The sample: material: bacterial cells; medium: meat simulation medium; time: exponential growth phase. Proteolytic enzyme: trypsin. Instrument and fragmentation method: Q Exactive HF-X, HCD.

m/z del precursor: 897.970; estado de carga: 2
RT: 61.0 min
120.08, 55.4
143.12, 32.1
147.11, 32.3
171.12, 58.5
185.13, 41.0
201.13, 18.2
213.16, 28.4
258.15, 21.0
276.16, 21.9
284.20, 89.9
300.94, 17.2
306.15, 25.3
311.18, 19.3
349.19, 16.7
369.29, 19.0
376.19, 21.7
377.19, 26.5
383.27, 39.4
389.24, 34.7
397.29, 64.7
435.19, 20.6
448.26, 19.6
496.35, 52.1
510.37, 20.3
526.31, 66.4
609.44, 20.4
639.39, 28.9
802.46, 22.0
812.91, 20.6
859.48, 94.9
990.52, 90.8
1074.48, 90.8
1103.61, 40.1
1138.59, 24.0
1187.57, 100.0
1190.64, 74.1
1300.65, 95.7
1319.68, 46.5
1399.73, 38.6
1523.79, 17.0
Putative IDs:
#1 VATGFESLMGYLHLEK [0.99]
Modified residues: none | Formula: C82H127N19O24S | Intensity explained: 51% | Bonds covered: 12 of 15 | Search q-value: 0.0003 | Precursor neutral mass: 1793.925 Da | Order taken from the database: V1-A2, T3-F5
Peak labels:
120.08, 55.4 <immonium F>
143.12, 32.1 <a2>
147.11, 32.3 <y1>
171.12, 58.5 <b2>
185.13, 41.0 <n/a>
201.13, 18.2 <internal SL>
213.16, 28.4 <n/a>
258.15, 21.0 <y2-18>
276.16, 21.9 <y2>
284.20, 89.9 <n/a>
300.94, 17.2 <n/a>
306.15, 25.3 <internal TGF>
311.18, 19.3 <b4-18>
349.19, 16.7 <n/a>
369.29, 19.0 <n/a>
376.19, 21.7 <n/a>
377.19, 26.5 <internal ATGF>
383.27, 39.4 <n/a>
389.24, 34.7 <y3>
397.29, 64.7 <n/a>
435.19, 20.6 <internal TGFE>
448.26, 19.6 <n/a>
496.35, 52.1 <n/a>
510.37, 20.3 <n/a>
526.31, 66.4 <y4>
609.44, 20.4 <n/a>
639.39, 28.9 <y5>
802.46, 22.0 <y6>
812.91, 20.6 <y14^2>
859.48, 94.9 <y7>
990.52, 90.8 <y8>
1074.48, 90.8 <n/a>
1103.61, 40.1 <y9>
1138.59, 24.0 <n/a>
1187.57, 100.0 <n/a>
1190.64, 74.1 <y10>
1300.65, 95.7 <n/a>
1319.68, 46.5 <y11>
1399.73, 38.6 <n/a>
1523.79, 17.0 <n/a>